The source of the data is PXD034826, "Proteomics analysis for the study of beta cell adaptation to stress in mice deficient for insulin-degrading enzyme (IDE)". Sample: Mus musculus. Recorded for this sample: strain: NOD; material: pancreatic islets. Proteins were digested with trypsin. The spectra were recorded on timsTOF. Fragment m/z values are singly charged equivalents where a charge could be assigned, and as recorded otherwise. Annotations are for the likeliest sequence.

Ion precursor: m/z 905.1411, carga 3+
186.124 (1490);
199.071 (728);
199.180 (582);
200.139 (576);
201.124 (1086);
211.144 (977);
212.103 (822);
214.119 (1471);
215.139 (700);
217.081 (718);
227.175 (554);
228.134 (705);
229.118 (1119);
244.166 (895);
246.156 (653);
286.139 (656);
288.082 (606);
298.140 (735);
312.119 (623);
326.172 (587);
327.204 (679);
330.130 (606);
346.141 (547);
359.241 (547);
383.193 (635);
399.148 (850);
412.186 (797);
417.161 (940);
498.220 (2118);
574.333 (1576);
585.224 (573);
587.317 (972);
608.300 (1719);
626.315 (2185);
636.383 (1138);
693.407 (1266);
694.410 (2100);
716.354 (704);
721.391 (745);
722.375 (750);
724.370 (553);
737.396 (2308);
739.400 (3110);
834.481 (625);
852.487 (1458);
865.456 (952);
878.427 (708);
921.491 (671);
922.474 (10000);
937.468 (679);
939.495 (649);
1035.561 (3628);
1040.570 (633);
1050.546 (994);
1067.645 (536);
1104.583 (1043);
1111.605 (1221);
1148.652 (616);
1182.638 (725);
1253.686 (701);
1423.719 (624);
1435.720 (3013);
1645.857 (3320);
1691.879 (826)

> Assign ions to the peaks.
y(2) +AR = 246.156; y(3) +L = 359.241; y(5) +SQ = 574.333; y(6) +Y = 737.396; y(7) +Q = 865.456; y(8) +G = 922.474; y(9) +L = 1035.561; y(10) +L = 1148.652; y(13) +N(+0.98)GD = 1435.720; y(15) +PL = 1645.857; b(2) +NP = 212.103; b(4) +AE = 412.186; b(6) +TL = 626.315; b(7) +L = 739.400; b(8) +L = 852.487; b(6)-18 = 608.300; b(7)-18 = 721.391; b(7)-17 = 722.375; b(8)-18 = 834.481; b(10)-18 = 1050.546; internal SE-18 = 199.071; internal LL-28 = 199.180; internal LS = 201.124; internal PL = 211.144; internal TL = 215.139; internal SE = 217.081; internal LL = 227.175; internal LN(+0.98) = 229.118; internal LN(+0.98)G = 286.139; internal N(+0.98)GD = 288.082; internal PAE = 298.140; internal PLN(+0.98) = 326.172; internal PLN(+0.98)G = 383.193; internal PLN(+0.98)GD = 498.220

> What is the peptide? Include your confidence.
NPAETLLLSEPLN(+0.98)GDLLGQYSQLAR (confidence 95%)

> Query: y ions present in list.
y2, y3, y5, y6, y7, y8, y9, y10, y13 and y15.

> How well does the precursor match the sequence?
Compared with the calculated m/z (905.1396), the error amounts to +1.6 ppm.

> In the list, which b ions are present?
b2, b4, b6, b7 and b8.

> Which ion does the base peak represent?
m/z 922.474 is identified as y(8), representing the last 8 residues (GQYSQLAR), charge 1+.